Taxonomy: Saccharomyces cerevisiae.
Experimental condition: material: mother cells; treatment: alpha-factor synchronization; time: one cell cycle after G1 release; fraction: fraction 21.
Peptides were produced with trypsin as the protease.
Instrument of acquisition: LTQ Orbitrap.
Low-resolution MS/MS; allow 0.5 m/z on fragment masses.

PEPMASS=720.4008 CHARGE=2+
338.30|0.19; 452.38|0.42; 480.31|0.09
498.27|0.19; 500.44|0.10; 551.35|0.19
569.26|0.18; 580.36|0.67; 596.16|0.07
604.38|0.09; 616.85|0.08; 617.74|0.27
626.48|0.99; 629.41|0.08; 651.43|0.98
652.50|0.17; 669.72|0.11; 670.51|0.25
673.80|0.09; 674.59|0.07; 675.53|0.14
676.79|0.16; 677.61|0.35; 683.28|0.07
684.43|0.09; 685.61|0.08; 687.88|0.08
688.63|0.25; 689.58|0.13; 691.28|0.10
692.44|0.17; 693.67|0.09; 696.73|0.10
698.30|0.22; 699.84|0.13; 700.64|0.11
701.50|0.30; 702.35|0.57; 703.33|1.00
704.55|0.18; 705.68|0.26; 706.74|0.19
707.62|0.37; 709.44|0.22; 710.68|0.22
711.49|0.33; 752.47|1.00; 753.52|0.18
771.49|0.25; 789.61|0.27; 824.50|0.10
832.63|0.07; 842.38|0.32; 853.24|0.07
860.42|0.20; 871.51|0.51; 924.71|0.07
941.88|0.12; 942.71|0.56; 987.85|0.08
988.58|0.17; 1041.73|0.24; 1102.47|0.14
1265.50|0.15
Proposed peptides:
1) TSPIVALTAQNYR[+6.0201]: 0.70
Matched peaks:
338.30|0.19 (unassigned); 452.38|0.42 (unassigned); 480.31|0.09 (b5-H2O)
498.27|0.19 (b5); 500.44|0.10 (unassigned); 551.35|0.19 (b6-H2O)
569.26|0.18 (unassigned); 580.36|0.67 (unassigned); 596.16|0.07 (unassigned)
604.38|0.09 (unassigned); 616.85|0.08 (unassigned); 617.74|0.27 (unassigned)
626.48|0.99 (y11++); 629.41|0.08 (unassigned); 651.43|0.98 (unassigned)
652.50|0.17 (unassigned); 669.72|0.11 (unassigned); 670.51|0.25 (unassigned)
673.80|0.09 (unassigned); 674.59|0.07 (unassigned); 675.53|0.14 (unassigned)
676.79|0.16 (unassigned); 677.61|0.35 (unassigned); 683.28|0.07 (unassigned)
684.43|0.09 (unassigned); 685.61|0.08 (unassigned); 687.88|0.08 (unassigned)
688.63|0.25 (unassigned); 689.58|0.13 (unassigned); 691.28|0.10 (unassigned)
692.44|0.17 (unassigned); 693.67|0.09 (unassigned); 696.73|0.10 (unassigned)
698.30|0.22 (unassigned); 699.84|0.13 (unassigned); 700.64|0.11 (unassigned)
701.50|0.30 (unassigned); 702.35|0.57 (unassigned); 703.33|1.00 (unassigned)
704.55|0.18 (unassigned); 705.68|0.26 (unassigned); 706.74|0.19 (unassigned)
707.62|0.37 (unassigned); 709.44|0.22 (unassigned); 710.68|0.22 (unassigned)
711.49|0.33 (prec-H2O++); 752.47|1.00 (unassigned); 753.52|0.18 (unassigned)
771.49|0.25 (unassigned); 789.61|0.27 (unassigned); 824.50|0.10 (unassigned)
832.63|0.07 (unassigned); 842.38|0.32 (unassigned); 853.24|0.07 (unassigned)
860.42|0.20 (unassigned); 871.51|0.51 (y7); 924.71|0.07 (y8-H2O)
941.88|0.12 (unassigned); 942.71|0.56 (y8); 987.85|0.08 (unassigned)
988.58|0.17 (unassigned); 1041.73|0.24 (y9); 1102.47|0.14 (unassigned)
1265.50|0.15 (unassigned)